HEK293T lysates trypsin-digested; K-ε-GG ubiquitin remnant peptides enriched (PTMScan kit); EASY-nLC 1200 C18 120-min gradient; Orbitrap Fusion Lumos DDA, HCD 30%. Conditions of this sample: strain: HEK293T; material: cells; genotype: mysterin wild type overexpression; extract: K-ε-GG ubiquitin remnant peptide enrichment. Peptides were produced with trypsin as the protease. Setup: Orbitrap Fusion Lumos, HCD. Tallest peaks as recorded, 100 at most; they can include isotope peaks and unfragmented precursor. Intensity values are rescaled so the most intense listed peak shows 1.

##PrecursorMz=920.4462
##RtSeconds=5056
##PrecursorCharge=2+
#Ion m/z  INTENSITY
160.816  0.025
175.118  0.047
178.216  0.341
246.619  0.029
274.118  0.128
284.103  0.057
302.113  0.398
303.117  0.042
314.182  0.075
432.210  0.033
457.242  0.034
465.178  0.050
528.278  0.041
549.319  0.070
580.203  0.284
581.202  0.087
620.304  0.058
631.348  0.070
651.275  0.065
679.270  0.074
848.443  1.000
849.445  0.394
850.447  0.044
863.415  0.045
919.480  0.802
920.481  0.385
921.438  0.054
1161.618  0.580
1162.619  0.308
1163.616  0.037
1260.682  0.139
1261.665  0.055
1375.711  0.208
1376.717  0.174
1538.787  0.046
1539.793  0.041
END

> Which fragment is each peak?
* 175.12 = y1 +R
* 549.32 = y4 +FNI
* 848.44 = y7 +PAM
* 1161.62 = y9 +K(+114.04)A
* 1260.68 = y10 +V
* 1375.71 = y11 +D
* 1538.79 = y12 +Y
* 302.11 = b2 +DW
* 465.18 = b3 +Y
* 580.20 = b4 +D
* 679.27 = b5 +V
* 284.10 = b2-H2O
* 274.12 = a2
* 651.28 = a5
* 314.18 = int(K(+114.04)A)
* 457.24 = int(DVK(+114.04))
* 528.28 = int(DVK(+114.04)A)
* 620.30 = int(YDVK(+114.04))
* 303.12 = b2+i
* 581.20 = b4+i
* 849.45 = y7+i
* 850.45 = y7+2i
* 1162.62 = y9+i
* 1163.62 = y9+2i
* 1376.72 = y11+i
* 1539.79 = y12+i

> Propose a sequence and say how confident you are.
DWYDVK(+114.04)APAMFNIR
Confidence: almost certain

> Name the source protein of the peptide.
Small ribosomal subunit protein eS1 (RPS3A, P61247), residues 29 to 42.